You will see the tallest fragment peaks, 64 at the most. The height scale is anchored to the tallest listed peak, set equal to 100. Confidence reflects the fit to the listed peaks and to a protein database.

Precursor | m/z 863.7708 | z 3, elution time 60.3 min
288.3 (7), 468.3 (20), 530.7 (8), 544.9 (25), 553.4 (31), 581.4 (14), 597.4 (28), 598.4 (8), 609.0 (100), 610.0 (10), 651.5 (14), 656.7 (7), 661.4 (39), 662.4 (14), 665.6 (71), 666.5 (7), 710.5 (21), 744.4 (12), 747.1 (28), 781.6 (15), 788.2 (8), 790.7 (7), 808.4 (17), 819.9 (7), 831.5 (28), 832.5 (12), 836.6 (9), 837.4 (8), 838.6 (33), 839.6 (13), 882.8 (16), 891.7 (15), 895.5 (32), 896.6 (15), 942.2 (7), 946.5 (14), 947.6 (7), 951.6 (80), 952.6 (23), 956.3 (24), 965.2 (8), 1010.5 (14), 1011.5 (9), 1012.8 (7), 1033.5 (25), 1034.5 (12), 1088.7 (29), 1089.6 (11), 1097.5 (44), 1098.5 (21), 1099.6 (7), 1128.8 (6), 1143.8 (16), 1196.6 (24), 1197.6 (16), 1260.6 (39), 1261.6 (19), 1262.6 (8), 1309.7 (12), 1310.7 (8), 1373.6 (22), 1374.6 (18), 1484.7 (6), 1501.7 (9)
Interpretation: (itraq8)-YLEQLHQLYSDSFPM(ox)ELR (99%)
Mods: an iTRAQ 8-plex tag on the N-terminus and oxidation on M15; Calculated mass: 2588.2888 Da; Backbone bonds with an ion: 14 of 17; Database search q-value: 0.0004; Protein match: Signal transducer and activator of transcription 3 (Stat3, P52631); Protein positions: 14-31; Measured neutral mass: 2588.291 Da; Order not fixed by the main ion series: P14-E16, L17-R18
Explained peaks: 609.0 (b_7(2+)), 951.6 (b_5), 665.6 (b_8(2+)), 1097.5 (y_9), 1260.6 (y_10), 661.4 (y_5), 838.6 (b_4), 895.5 (y_7), 553.4 (a_2), 1088.7 (b_6), 747.1 (b_9(2+)), 544.9 (b_6(2+)), 952.6 (b_5 isotope), 1373.6 (y_11), 710.5 (b_3), 1098.5 (y_9 isotope), 468.3 (b_1), 1261.6 (y_10 isotope), 1374.6 (y_11 isotope), 808.4 (y_6), 781.6 (b_10-H2O(2+)), 896.6 (y_7 isotope), 891.7 (b_12(2+)), 1010.5 (y_8), 581.4 (b_2), 662.4 (y_5 isotope), 839.6 (b_4 isotope), 1089.6 (b_6 isotope), 1011.5 (y_8 isotope), 1501.7 (y_12), 965.2 (b_13(2+)), 288.3 (y_2), 819.9 (y_13(2+)), 790.7 (b_10(2+)), 1484.7 (y_12-NH3)

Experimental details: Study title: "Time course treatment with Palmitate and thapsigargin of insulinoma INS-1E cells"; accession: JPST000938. Origin (species): Rattus rattus. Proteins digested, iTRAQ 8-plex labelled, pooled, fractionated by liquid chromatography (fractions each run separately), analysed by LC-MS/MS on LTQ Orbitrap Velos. The sample: material: INS-1E insulinoma cells; strain: INS-1E. Protease for the digest: trypsin. The spectra come from LTQ Orbitrap Velos, and fragmentation was by CID. Fragment masses are of low resolution, good to about 0.5 m/z.